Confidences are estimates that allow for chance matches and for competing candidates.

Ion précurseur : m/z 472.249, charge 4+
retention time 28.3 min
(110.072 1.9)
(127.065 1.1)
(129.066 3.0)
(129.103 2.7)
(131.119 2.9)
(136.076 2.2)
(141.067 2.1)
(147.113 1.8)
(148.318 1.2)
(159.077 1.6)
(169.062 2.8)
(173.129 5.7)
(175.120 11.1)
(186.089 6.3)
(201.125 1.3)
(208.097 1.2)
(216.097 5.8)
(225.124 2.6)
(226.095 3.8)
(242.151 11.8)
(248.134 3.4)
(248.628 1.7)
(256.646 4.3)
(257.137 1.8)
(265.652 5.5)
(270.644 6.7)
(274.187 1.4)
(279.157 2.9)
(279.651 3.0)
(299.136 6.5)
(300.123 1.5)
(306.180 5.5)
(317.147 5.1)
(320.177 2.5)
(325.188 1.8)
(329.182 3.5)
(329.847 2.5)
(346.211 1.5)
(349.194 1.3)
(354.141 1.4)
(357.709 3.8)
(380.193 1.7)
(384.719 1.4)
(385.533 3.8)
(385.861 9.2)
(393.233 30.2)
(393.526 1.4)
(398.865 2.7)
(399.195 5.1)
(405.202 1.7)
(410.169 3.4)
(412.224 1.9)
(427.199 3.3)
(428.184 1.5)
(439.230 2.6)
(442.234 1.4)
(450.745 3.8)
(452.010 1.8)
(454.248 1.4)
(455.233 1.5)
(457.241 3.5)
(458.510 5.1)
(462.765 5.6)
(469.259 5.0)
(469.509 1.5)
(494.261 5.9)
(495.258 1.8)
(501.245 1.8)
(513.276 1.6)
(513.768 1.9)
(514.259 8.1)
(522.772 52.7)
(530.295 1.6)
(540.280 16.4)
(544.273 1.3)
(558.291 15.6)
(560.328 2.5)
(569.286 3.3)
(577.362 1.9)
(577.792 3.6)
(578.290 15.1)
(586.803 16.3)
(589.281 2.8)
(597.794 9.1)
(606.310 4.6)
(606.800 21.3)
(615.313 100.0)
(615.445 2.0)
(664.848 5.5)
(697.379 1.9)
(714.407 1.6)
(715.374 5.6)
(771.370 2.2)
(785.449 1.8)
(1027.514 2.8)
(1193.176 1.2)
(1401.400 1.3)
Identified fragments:
m/z 175.12: y1
m/z 274.19: y2
m/z 577.36: y4
m/z 357.71: y5++
m/z 785.45: y6
m/z 393.23: y6++
m/z 450.75: y7++
m/z 494.26: y8++
m/z 329.85: y8+++
m/z 522.77: y9++
m/z 586.80: y10++
m/z 615.31: y11++
m/z 664.85: y12++
m/z 715.37: y13++
m/z 242.15: b2
m/z 329.18: b3
m/z 457.24: b4
m/z 558.29: b5
m/z 560.33: y4-NH3
m/z 349.19: y5-NH3++
m/z 384.72: y6-NH3++
m/z 442.23: y7-NH3++
m/z 1027.51: y9-NH3
m/z 513.77: y9-H2O++
m/z 514.26: y9-NH3++
m/z 577.79: y10-H2O++
m/z 578.29: y10-NH3++
m/z 606.31: y11-H2O++
m/z 606.80: y11-NH3++
m/z 225.12: b2-NH3
m/z 439.23: b4-H2O
m/z 540.28: b5-H2O
m/z 530.30: a5
m/z 173.13: internal-TV-CO
m/z 186.09: internal-GQ
m/z 201.13: internal-TV
m/z 216.10: internal-QS
m/z 299.14: internal-SQT-H2O
m/z 317.15: internal-SQT
m/z 110.07: imm H
Possible sequences:
1. IQSQTVGQGSDAHFRVR (prob. 0.99)
Calculated monoisotopic mass: 1884.9555 Da
Backbone bonds with an ion: 14 of 16
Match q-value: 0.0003
Protein match: Titin (TTN, A0ABM5EUM0)
Position in protein: 2030-2046
Protein's organism: Pogona vitticeps
Order taken from the database: I1-Q2, F14-R15

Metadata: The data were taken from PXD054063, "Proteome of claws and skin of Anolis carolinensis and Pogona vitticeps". The study's record names Anolis carolinensis and Pogona vitticeps. Tissue lysed in urea/thiourea/CHAPSO/DTT at 70 °C, homogenized, reduced, alkylated, SP3 bead cleanup, trypsin/LysC digestion, SPE; nano-LC Ultimate 3000 with Orbitrap Exploris 480 and FAIMS. Recorded for this sample: material: back skin. Digested with trypsin. Setup: Orbitrap Exploris 480, HCD.